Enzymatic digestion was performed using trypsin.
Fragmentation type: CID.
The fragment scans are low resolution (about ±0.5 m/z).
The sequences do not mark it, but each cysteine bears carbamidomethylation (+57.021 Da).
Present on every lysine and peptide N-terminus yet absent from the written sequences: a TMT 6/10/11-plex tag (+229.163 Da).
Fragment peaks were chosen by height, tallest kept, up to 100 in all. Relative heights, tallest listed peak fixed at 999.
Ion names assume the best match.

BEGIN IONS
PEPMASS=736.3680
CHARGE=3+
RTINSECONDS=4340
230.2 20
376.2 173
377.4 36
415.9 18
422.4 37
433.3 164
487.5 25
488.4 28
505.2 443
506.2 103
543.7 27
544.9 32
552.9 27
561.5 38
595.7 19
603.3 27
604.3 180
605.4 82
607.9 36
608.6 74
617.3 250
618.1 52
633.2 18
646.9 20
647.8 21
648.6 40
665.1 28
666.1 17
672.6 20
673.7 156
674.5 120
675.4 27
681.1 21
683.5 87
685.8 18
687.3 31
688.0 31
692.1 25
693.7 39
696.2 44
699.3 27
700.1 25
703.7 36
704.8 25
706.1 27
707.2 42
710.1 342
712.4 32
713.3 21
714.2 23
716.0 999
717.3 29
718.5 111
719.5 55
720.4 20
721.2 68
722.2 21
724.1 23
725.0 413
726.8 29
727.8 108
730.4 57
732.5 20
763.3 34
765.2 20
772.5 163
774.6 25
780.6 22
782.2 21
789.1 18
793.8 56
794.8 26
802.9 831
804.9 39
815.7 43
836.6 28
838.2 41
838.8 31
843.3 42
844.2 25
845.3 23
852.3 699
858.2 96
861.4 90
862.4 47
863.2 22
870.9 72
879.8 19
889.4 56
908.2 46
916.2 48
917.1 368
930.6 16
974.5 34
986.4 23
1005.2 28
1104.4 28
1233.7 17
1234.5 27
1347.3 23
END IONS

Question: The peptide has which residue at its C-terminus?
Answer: The residue is lysine (K).

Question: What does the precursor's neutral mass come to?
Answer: The m/z less the proton mass (1.00728), all multiplied by 3, is 2206.082 Da.

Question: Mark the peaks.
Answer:
376.2 → y1
505.2 → y2
604.3 → y3
861.4 → y5
974.5 → y6
889.4 → b5
1104.4 → b7
617.3 → b8(2+)
673.7 → b9(2+)
852.3 → b12(2+)
506.2 → y2+i
605.4 → y3+i
862.4 → y5+i

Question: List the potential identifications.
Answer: DHEDYNTELQEVEK
ID confidence: confident

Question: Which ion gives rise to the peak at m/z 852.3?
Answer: At m/z 852.3 the ion is b12(2+), which denotes the first 12 residues (DHEDYNTELQEV), charge 2+.

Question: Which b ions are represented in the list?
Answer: b5, b7, b8, b9 and b12.